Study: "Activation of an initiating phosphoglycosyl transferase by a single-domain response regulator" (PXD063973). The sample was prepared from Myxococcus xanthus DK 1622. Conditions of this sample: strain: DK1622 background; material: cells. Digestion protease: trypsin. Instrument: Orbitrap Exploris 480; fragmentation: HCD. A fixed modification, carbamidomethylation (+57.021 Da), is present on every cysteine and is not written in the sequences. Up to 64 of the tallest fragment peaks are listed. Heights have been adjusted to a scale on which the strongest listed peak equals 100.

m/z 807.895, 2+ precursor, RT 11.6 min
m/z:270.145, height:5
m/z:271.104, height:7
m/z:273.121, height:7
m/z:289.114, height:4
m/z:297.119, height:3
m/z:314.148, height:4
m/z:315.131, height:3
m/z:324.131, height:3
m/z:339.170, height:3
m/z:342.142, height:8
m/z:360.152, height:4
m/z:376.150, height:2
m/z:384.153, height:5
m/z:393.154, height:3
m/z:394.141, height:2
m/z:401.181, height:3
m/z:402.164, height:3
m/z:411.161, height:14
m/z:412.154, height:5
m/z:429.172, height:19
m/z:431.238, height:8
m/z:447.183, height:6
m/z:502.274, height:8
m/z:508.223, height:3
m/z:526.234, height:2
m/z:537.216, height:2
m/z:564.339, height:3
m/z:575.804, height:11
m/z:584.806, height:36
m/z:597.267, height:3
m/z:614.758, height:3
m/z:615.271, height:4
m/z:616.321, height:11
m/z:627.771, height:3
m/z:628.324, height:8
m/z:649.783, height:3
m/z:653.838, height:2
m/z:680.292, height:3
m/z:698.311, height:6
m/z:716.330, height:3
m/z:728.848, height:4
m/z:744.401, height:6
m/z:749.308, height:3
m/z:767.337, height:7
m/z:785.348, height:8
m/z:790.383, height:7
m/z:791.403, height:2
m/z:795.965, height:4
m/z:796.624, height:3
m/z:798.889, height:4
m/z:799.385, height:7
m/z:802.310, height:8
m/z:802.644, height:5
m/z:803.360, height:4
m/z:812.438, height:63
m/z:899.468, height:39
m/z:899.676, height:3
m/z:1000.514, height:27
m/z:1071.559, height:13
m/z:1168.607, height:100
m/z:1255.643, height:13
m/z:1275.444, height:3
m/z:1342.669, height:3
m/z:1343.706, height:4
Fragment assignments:
internal PAT: 270.145
b4: 273.121
internal SGGS: 289.114
b5-H2O: 342.142
b5: 360.152
b6-H2O: 429.172
y4: 431.238
b6: 447.183
y5: 502.274
b7-H2O: 526.234
y12-H2O++: 575.804
y12++: 584.806
b8-H2O: 597.267
b8: 615.271
y6: 616.321
y13++: 628.324
b9-H2O: 698.311
b9: 716.330
y16++: 728.848
b10-H2O: 785.348
precursor-H2O++: 798.889
precursor-NH3++: 799.385
b10: 803.360
y8: 812.438
y9: 899.468
y10: 1000.514
y11: 1071.559
y12: 1168.607
y13: 1255.643
y14: 1342.669
First choice: ASGGSSPATSPVNAGQAR (0.99)
Modifications: none | Chemical formula: C64H107N23O26 | Intensity explained: 76% | Backbone bonds with an ion: 11 of 17 | Residues the ladder does not order: A1-S2, P11-V12, G15-R18